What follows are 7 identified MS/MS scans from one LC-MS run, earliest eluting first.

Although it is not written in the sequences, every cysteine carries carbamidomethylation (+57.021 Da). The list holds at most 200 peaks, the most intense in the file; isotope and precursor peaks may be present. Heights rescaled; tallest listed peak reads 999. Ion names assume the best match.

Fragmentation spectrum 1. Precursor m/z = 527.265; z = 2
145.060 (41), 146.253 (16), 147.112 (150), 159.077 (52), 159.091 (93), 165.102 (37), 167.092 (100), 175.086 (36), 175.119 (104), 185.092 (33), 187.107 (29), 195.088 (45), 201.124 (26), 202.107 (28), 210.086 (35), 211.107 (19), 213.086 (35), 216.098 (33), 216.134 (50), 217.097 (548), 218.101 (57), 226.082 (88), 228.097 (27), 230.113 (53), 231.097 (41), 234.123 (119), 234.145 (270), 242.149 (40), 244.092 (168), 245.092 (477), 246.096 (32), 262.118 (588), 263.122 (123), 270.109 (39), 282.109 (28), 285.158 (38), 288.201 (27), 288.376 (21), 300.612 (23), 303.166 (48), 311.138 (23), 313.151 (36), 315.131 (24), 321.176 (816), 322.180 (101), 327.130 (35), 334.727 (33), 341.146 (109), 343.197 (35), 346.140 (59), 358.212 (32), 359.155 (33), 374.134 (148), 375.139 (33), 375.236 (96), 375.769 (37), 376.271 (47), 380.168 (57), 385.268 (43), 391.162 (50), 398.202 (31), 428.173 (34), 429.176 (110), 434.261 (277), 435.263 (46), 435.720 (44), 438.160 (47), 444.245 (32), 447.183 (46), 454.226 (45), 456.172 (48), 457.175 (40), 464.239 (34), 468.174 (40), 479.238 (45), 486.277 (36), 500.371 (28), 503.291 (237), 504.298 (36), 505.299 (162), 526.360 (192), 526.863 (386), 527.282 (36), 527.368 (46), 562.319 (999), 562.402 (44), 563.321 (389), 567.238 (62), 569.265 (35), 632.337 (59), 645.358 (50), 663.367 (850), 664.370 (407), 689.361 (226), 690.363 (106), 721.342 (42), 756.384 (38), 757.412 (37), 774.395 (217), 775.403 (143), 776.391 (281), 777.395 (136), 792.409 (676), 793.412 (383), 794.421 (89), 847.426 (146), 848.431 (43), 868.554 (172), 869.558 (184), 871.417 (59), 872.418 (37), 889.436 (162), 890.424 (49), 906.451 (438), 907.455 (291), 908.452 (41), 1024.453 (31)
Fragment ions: 147.112 (y1), 159.077 (internal-TG), 201.124 (internal-LS), 213.086 (internal-ET-18), 216.098 (internal-NE-28), 216.134 (y2-18), 226.082 (internal-NE-18), 230.113 (internal-TGA), 231.097 (internal-ET), 234.123 (a2), 234.145 (y2), 242.149 (internal-GAL), 244.092 (internal-NE), 245.092 (b2-17), 246.096 (b2-17 13C), 262.118 (b2), 263.122 (b2 13C), 303.166 (y3-18), 321.176 (y3), 322.180 (y3 13C), 343.197 (internal-TGAL), 359.155 (internal-ETGA), 374.134 (b3-17), 375.139 (b3-17 13C), 391.162 (b3), 434.261 (y4), 435.263 (y4 13C), 505.299 (y5), 562.319 (y6), 563.321 (y6 13C), 645.358 (y7-18), 663.367 (y7), 664.370 (y7 13C), 774.395 (y8-18), 775.403 (y8-18 13C), 792.409 (y8), 793.412 (y8 13C), 794.421 (y8 13C2), 906.451 (y9), 907.455 (y9 13C), 908.452 (y9 13C2)
Putative peptide: FNETGALSSK
Match probability: 0.99

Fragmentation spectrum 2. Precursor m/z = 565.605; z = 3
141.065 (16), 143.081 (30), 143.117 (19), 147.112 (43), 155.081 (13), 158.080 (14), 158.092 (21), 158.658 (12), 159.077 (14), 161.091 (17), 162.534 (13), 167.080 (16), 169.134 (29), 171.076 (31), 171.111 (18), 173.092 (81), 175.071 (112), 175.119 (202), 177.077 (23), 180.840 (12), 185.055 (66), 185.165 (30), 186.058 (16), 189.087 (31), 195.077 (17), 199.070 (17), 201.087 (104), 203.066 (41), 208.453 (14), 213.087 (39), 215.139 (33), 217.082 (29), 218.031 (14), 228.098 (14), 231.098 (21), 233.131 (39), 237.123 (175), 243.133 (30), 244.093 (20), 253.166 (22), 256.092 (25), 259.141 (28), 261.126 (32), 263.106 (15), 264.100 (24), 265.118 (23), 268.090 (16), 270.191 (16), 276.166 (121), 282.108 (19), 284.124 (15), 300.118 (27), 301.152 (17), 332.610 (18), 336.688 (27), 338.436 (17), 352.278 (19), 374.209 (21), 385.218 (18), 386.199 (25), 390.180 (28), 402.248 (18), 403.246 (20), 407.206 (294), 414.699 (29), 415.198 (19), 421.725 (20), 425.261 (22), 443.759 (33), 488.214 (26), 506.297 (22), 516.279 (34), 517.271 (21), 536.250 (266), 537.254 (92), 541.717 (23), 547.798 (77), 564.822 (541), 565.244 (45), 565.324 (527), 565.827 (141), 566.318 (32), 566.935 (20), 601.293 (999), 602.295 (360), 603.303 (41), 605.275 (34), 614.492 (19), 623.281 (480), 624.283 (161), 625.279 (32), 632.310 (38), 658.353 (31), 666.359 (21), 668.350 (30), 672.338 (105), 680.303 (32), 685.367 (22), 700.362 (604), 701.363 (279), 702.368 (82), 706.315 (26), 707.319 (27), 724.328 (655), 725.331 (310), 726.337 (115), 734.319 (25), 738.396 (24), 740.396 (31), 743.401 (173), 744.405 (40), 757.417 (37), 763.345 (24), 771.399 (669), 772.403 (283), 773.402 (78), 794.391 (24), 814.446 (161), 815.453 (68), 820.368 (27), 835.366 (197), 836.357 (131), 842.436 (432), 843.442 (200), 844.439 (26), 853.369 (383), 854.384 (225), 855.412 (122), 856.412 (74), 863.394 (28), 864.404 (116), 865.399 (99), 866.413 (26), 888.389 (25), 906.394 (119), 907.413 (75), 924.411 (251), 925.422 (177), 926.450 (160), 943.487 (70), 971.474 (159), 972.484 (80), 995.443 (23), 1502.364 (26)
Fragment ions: 143.081 (internal-AA), 143.117 (internal-VA-28), 158.092 (y1-17), 161.091 (internal-TS-28), 171.076 (internal-TS-18), 171.111 (internal-VA), 173.092 (internal-AE-28), 175.119 (y1), 189.087 (internal-TS), 199.070 (internal-DT-18), 201.087 (internal-AE), 213.087 (internal-ET-18), 217.082 (internal-DT), 231.098 (internal-ET), 253.166 (b2-17), 259.141 (y2-17), 270.191 (b2), 276.166 (y2), 301.152 (b5^2), 385.218 (b3), 386.199 (b7^2), 390.180 (y3-17), 407.206 (y3), 421.725 (b8^2), 536.250 (y4), 537.254 (y4 13C), 601.293 (b5), 602.295 (b5 13C), 603.303 (b5 13C2), 605.275 (y11^2), 623.281 (y5), 624.283 (y5 13C), 700.362 (b6), 701.363 (b6 13C), 702.368 (b6 13C2), 706.315 (y6-18), 724.328 (y6), 725.331 (y6 13C), 726.337 (y6 13C2), 743.401 (a7), 744.405 (a7 13C), 771.399 (b7), 772.403 (b7 13C), 773.402 (b7 13C2), 814.446 (a8), 815.453 (a8 13C), 835.366 (y7-18), 842.436 (b8), 843.442 (b8 13C), 844.439 (b8 13C2), 853.369 (y7), 906.394 (y8-18), 924.411 (y8), 925.422 (y8 13C), 943.487 (a9), 971.474 (b9), 972.484 (b9 13C), 995.443 (y9)
Putative peptide: IRDTDVAAETSEMTR
Match probability: 0.99

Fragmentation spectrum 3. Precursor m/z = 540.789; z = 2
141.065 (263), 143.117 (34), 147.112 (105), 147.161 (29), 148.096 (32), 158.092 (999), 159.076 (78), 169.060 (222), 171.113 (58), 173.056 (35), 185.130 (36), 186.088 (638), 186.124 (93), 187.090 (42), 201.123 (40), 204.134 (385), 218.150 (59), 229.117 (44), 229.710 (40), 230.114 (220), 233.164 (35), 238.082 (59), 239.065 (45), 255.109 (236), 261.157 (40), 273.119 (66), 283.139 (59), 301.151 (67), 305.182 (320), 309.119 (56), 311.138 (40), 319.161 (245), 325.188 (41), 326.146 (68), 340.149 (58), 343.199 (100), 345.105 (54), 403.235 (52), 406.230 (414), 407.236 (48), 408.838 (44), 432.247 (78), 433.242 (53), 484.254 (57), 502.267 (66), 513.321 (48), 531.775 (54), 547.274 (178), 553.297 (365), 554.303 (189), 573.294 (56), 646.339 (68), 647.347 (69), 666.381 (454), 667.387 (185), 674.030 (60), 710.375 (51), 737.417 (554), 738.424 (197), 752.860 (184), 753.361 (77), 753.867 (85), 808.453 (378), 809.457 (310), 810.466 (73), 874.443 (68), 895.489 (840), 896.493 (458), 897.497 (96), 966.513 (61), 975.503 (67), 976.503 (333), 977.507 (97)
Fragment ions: 141.065 (internal-AS-18), 147.112 (y1), 158.092 (a2), 159.076 (internal-AS), 169.060 (b2-17), 185.130 (internal-AL), 186.088 (b2), 187.090 (b2 13C), 201.123 (y2-17), 218.150 (y2), 230.114 (internal-ASA), 233.164 (internal-LF-28), 255.109 (b3-18), 261.157 (internal-LF), 273.119 (b3), 301.151 (internal-ASAA), 305.182 (y3), 326.146 (b4-18), 343.199 (internal-SAAL), 403.235 (internal-AALF), 406.230 (y4), 407.236 (y4 13C), 433.242 (internal-ALFT), 531.775 (prec-18^2), 553.297 (y5), 554.303 (y5 13C), 666.381 (y6), 667.387 (y6 13C), 737.417 (y7), 738.424 (y7 13C), 808.453 (y8), 809.457 (y8 13C), 810.466 (y8 13C2), 895.489 (y9), 896.493 (y9 13C), 897.497 (y9 13C2), 966.513 (y10)
Putative peptide: NASAALFTSAK
Match probability: 0.99
Probably mixed in: LGGDDGKTEVVDIDGK [z=3] - 171.113 (b2), 204.134 (y2), 319.161 (y3), 432.247 (y4), 547.274 (y5), 646.339 (y6), 975.503 (y9)

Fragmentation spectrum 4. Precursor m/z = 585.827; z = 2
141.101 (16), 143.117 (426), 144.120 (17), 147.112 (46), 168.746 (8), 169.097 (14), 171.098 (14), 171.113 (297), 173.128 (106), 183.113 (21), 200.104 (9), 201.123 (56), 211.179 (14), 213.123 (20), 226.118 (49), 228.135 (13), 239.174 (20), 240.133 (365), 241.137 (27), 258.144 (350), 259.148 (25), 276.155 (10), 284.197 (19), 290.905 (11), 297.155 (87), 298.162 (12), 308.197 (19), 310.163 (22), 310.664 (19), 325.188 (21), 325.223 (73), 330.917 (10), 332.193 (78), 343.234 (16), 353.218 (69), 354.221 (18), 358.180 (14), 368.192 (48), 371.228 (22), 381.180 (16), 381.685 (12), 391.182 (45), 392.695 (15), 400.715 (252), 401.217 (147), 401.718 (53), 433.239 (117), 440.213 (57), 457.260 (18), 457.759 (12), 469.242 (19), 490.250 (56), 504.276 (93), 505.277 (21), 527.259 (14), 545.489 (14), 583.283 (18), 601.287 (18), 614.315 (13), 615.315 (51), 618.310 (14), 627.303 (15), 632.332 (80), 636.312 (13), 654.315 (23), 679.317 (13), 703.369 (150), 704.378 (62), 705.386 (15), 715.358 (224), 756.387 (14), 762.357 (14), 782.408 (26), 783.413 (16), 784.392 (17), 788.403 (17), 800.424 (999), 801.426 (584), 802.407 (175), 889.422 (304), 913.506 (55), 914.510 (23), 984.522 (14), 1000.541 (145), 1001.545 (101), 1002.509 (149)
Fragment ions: 141.101 (internal-PA-28), 143.117 (a2), 144.120 (a2 13C), 147.112 (y1), 169.097 (internal-PA), 171.113 (b2), 200.104 (internal-AQ), 201.123 (y2-17), 240.133 (b3-18), 241.137 (b3-18 13C), 258.144 (b3), 259.148 (b3 13C), 297.155 (internal-PAQ), 332.193 (y4), 343.234 (a4), 353.218 (b4-18), 354.221 (b4-18 13C), 368.192 (internal-PAQA), 371.228 (b4), 400.715 (y9^2), 401.217 (y9^2 13C), 401.718 (y9^2 13C2), 433.239 (y5), 457.260 (y10^2), 457.759 (y10^2 13C), 469.242 (internal-PAQAT), 504.276 (y6), 505.277 (y6 13C), 632.332 (y7), 703.369 (y8), 704.378 (y8 13C), 705.386 (y8 13C2), 782.408 (y9-18), 783.413 (y9-18 13C), 800.424 (y9), 801.426 (y9 13C), 913.506 (y10), 914.510 (y10 13C), 1000.541 (y11), 1001.545 (y11 13C)
Putative peptide: GISLPAQATGGAK
Match probability: 0.99
Probably mixed in: GILSSPQVDEK [z=2] - 276.155 (y2), 284.197 (b3), 391.182 (y3), 490.250 (y4), 618.310 (y5), 715.358 (y6), 889.422 (y8), 1002.509 (y9)

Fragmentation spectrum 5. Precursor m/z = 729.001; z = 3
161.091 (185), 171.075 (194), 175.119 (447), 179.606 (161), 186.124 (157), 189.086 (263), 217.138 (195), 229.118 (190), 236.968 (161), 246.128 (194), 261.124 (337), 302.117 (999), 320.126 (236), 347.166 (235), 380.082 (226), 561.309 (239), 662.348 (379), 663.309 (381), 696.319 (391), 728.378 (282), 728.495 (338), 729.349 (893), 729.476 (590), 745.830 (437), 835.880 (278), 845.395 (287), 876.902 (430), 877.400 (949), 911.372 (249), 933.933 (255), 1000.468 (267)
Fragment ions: 161.091 (a2), 171.075 (b2-18), 175.119 (y1), 189.086 (b2), 302.117 (b3-18), 320.126 (b3), 347.166 (y3), 561.309 (y5), 662.348 (y6), 745.830 (y13^2), 845.395 (y8-17), 876.902 (y15^2)
Putative peptide: STMIYVTHDQM[Oxidation]EATTLGDR
Match probability: 0.90

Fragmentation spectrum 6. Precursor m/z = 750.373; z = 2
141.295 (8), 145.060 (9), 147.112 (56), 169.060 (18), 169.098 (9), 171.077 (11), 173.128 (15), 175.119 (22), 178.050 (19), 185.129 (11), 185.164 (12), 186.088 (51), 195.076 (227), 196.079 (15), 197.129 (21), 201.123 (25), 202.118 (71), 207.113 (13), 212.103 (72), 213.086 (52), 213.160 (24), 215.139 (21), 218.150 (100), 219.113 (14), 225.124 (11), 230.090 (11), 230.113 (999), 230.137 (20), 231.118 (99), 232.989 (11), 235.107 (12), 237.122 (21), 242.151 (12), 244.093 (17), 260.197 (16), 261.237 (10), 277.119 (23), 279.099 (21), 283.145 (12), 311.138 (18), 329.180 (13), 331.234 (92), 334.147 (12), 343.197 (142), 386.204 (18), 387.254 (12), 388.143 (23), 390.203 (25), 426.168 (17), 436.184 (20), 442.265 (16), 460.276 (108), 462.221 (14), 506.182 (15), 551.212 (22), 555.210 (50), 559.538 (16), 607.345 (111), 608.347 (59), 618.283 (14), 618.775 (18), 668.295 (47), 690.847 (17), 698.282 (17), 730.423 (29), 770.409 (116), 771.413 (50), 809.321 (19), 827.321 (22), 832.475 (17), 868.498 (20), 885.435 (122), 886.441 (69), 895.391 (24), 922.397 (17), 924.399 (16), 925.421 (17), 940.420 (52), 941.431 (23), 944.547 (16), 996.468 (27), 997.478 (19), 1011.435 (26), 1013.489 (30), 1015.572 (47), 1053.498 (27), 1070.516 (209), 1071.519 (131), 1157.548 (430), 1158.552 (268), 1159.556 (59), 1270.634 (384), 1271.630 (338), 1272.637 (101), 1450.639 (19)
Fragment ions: 145.060 (internal-SG), 147.112 (y1), 185.129 (internal-LA), 186.088 (internal-GQ), 201.123 (y2-17), 202.118 (a2), 212.103 (b2-18), 213.086 (b2-17), 218.150 (y2), 230.113 (b2), 231.118 (b2 13C), 242.151 (internal-QL), 244.093 (internal-QD), 277.119 (internal-FE), 279.099 (internal-DY), 283.145 (internal-YF-28), 311.138 (internal-YF), 329.180 (internal-QLS), 331.234 (y3), 343.197 (b3), 386.204 (internal-QLSG), 388.143 (internal-SGQD), 390.203 (internal-FEL), 426.168 (internal-DYF), 442.265 (y4-18), 460.276 (y4), 555.210 (internal-DYFE), 607.345 (y5), 608.347 (y5 13C), 690.847 (y12-18^2), 770.409 (y6), 771.413 (y6 13C), 885.435 (y7), 886.441 (y7 13C), 996.468 (y8-17), 997.478 (y8-17 13C), 1013.489 (y8), 1053.498 (y9-17), 1070.516 (y9), 1071.519 (y9 13C), 1157.548 (y10), 1158.552 (y10 13C), 1159.556 (y10 13C2), 1270.634 (y11), 1271.630 (y11 13C), 1272.637 (y11 13C2)
Putative peptide: TQLSGQDYFELAK
Match probability: 0.99

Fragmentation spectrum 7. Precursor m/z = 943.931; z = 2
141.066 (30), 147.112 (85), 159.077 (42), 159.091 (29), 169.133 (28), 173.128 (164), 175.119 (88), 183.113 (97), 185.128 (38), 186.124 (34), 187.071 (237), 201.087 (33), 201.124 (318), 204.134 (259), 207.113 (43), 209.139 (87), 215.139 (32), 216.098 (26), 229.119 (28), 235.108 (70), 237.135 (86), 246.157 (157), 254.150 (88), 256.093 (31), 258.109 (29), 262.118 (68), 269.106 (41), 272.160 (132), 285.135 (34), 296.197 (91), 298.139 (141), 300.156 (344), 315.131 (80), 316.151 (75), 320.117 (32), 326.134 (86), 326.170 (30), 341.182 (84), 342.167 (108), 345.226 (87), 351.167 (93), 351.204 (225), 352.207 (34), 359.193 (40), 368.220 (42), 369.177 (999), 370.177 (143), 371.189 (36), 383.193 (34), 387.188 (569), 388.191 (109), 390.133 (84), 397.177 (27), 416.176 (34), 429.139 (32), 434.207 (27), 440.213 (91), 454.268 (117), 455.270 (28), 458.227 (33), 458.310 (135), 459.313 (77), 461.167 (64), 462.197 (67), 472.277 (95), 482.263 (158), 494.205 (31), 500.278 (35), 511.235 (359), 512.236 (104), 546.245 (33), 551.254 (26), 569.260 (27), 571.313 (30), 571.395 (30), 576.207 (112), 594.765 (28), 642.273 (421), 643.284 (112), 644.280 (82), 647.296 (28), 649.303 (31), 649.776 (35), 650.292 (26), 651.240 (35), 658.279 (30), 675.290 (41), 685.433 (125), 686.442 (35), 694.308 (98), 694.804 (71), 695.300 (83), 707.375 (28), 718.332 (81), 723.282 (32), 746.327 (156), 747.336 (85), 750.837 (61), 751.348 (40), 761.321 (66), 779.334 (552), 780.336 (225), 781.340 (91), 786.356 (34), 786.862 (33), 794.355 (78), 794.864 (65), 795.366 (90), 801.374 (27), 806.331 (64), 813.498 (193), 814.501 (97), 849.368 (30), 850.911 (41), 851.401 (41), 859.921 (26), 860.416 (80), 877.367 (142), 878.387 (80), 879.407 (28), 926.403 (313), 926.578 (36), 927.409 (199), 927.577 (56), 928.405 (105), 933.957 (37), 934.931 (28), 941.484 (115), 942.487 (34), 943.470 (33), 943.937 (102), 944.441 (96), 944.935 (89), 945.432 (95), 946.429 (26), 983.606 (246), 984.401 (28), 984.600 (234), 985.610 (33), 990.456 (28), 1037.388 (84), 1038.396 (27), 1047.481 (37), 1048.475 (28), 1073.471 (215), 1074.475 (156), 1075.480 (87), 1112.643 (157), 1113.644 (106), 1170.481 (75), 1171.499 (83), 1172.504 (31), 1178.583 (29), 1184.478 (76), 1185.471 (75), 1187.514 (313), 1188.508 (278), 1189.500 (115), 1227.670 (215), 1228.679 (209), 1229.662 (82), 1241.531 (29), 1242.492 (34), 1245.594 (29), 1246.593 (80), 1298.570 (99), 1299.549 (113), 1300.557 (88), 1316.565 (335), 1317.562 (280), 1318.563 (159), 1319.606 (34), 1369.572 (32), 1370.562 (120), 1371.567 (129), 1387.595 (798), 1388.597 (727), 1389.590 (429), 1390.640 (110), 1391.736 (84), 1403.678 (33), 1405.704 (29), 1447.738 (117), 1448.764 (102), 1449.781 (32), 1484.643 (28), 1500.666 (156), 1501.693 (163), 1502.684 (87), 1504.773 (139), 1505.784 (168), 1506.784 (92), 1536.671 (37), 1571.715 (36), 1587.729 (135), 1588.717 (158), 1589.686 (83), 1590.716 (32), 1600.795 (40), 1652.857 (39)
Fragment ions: 147.112 (y1), 159.077 (a2), 173.128 (internal-LS-28), 183.113 (internal-LS-18), 185.128 (internal-IA), 186.124 (y2-18), 187.071 (b2), 201.087 (internal-AE), 201.124 (internal-LS), 204.134 (y2), 229.119 (internal-DL), 262.118 (internal-NF), 269.106 (internal-HM), 272.160 (a3), 285.135 (internal-FH), 298.139 (internal-DLS-18), 300.156 (b3), 315.131 (internal-AEN), 316.151 (internal-DLS), 351.204 (y3), 352.207 (y3 13C), 359.193 (a4), 369.177 (b4-18), 370.177 (b4-18 13C), 387.188 (b4), 388.191 (b4 13C), 416.176 (internal-FHM), 429.139 (internal-HMC), 462.197 (internal-AENF), 472.277 (a5), 482.263 (b5-18), 494.205 (y4-17), 500.278 (b5), 511.235 (y4), 512.236 (y4 13C), 546.245 (internal-NFFH), 571.313 (b6), 576.207 (internal-FHMC), 642.273 (y5), 649.776 (y10-18^2), 694.308 (y11^2), 694.804 (y11^2 13C), 695.300 (y11^2 13C2), 750.837 (y12^2), 779.334 (y6), 780.336 (y6 13C), 781.340 (y6 13C2), 794.355 (y13^2), 850.911 (y14^2), 926.403 (y7), 927.409 (y7 13C), 928.405 (y7 13C2), 934.931 (prec-18^2), 943.937 (prec^2), 944.441 (prec^2 13C), 944.935 (prec^2 13C2), 945.432 (prec^2 13C3), 1073.471 (y8), 1074.475 (y8 13C), 1075.480 (y8 13C2), 1170.481 (y9-17), 1187.514 (y9), 1188.508 (y9 13C), 1245.594 (b11), 1316.565 (y10), 1317.562 (y10 13C), 1318.563 (y10 13C2), 1369.572 (y11-18), 1370.562 (y11-17), 1371.567 (y11-17 13C), 1387.595 (y11), 1388.597 (y11 13C), 1389.590 (y11 13C2), 1500.666 (y12), 1536.671 (b13), 1587.729 (y13)
Putative peptide: ADLSIAENFFHMCFGK
Match probability: 0.99
Probably mixed in: FSFGGYDEGIQNILVAR [z=2] - 175.119 (y1), 235.108 (b2), 246.157 (y2), 345.226 (y3), 458.310 (y4), 571.395 (y5), 685.433 (y6), 813.498 (y7), 926.578 (y8), 983.606 (y9), 1112.643 (y10), 1227.670 (y11), 1504.773 (y14)

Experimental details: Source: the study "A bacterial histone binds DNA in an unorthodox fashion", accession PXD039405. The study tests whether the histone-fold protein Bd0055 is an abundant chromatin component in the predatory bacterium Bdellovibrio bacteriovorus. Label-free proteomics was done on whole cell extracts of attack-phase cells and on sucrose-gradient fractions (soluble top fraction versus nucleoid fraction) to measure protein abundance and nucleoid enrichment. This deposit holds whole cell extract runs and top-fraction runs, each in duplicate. Experimental condition: organism: Bdellovibrio bacteriovorus; material: cells; extract: whole cell extract; method: Q Exactive, HCD, 120 min gradient. The proteins underwent trypsin digestion. Fragmentation = HCD.